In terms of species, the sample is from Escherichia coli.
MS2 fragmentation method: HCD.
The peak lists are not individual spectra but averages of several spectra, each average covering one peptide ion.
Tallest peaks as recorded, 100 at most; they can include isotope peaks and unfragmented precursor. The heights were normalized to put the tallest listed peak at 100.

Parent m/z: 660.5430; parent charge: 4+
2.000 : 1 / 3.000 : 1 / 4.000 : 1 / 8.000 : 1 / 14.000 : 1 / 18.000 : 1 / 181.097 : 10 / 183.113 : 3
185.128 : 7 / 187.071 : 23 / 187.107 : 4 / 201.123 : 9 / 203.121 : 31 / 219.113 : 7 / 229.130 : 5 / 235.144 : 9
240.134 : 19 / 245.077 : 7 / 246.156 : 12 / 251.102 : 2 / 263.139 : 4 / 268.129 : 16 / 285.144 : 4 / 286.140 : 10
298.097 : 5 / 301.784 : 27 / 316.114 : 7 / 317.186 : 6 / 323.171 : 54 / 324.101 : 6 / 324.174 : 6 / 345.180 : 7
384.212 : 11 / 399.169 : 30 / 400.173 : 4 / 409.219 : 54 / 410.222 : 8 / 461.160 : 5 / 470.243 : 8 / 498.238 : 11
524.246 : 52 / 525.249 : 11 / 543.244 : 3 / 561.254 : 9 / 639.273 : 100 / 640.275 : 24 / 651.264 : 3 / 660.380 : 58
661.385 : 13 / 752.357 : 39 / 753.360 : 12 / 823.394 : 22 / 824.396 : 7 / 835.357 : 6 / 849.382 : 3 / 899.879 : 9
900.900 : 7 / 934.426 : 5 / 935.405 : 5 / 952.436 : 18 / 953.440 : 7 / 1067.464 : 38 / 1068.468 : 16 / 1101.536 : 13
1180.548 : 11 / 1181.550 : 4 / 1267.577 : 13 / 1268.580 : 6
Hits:
#1 EGVMVYC(+57.02)HTTGHSIDEALDDYAR (99%)
Elemental formula: C111H167N31O40S2; Share of listed intensity explained: 67%; Bond coverage: 12 of 22; Organism: Escherichia coli; Residues whose order the peaks leave open: E1-G2, M4-H12, A22-R23
Fragment annotation: 246.156 y2 +AR, 409.219 y3 +Y, 524.246 y4 +D, 639.273 y5 +D, 752.357 y6 +L, 823.394 y7 +A, 952.436 y8 +E, 1067.464 y9 +D, 1180.548 y10 +I, 1267.577 y11 +S, 187.071 b2 +EG, 286.140 b3 +V, 229.130 y2-NH3, 934.426 y8-H2O, 935.405 y8-NH3, 268.129 b3-H2O, 399.169 b4-H2O, 498.238 b5-H2O, 835.357 b15-H2O^2, 899.879 b16-H2O^2, 183.113 internal-SI-H2O, 185.128 internal-AL, 201.123 internal-SI, 235.144 internal-VY-CO, 245.077 internal-DE, 263.139 internal-VY, 298.097 internal-C(+57.02)H, 316.114 internal-DEA, 324.101 internal-YC(+57.02), 461.160 internal-YC(+57.02)H, 400.173 b4-H2O M+1, 410.222 y3 M+1, 525.249 y4 M+1, 640.275 y5 M+1, 753.360 y6 M+1, 824.396 y7 M+1, 953.440 y8 M+1, 1068.468 y9 M+1, 1181.550 y10 M+1, 1268.580 y11 M+1